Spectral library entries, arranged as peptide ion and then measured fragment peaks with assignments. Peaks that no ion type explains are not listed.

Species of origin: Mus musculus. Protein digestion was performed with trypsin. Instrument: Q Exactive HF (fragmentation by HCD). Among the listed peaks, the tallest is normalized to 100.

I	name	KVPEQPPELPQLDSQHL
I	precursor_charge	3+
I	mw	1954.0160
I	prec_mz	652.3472
mz,relative abundance,assignment
211.144,38,b2-NH3
228.170,18,b2
269.161,81,y2
340.190,21,b6 2+
437.245,26,b4-NH3
460.728,29,y8-NH3 2+
469.241,100,y8 2+
484.251,34,y4
565.297,18,b5-NH3
581.264,19,y5-H2O
599.276,43,y5
712.363,67,y6
823.398,23,y7-NH3
905.473,45,b8
937.472,64,y8
1018.559,36,b9
How sure: very high

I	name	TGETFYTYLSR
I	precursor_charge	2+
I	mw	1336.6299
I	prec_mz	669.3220
mz,relative abundance,assignment
120.081,100,immonium F
131.082,18,a2
136.076,57,immonium Y
141.065,8,b2-H2O
159.076,51,b2
175.119,28,y1
262.151,19,y2
270.108,12,b3-H2O
288.119,31,b3
371.157,10,b4-H2O
375.235,8,y3
538.298,22,y4
639.346,52,y5
802.408,76,y6
949.486,51,y7
1050.531,42,y8
How sure: very high

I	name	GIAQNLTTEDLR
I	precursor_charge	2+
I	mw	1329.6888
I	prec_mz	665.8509
mz,relative abundance,assignment
143.118,60,a2
158.093,10,y1-NH3
171.113,100,b2
175.119,49,y1
242.150,16,b3
288.203,58,y2
403.229,9,y3
532.276,10,y4
545.288,30,y9 2+
633.322,18,y5
734.369,47,y6
847.454,21,y7
961.493,38,y8
1072.539,10,y9-NH3
1089.564,31,y9
1160.585,11,y10
How sure: very high

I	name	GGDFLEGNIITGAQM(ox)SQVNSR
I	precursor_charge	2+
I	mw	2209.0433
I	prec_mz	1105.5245
mz,relative abundance,assignment
120.081,71,immonium F
175.118,31,y1
228.135,15,int NI
230.077,35,b3
233.165,25,int FL-CO
243.134,15,int LE
261.160,24,int FL
262.150,28,y2
301.112,15,int EGN
349.150,33,a4
376.193,55,y3
377.144,28,b4
462.233,23,a5
475.261,23,y4
490.225,21,b5
619.273,17,b6
690.350,24,y6
886.389,23,b9-NH3
901.447,22,y8-CH4SO
965.448,17,y8
1093.503,38,y10
1130.551,100,y11-CH4SO
1194.558,45,y11
1243.629,73,y12-CH4SO
1307.645,33,y12
1527.774,22,y15-CH4SO
How sure: very high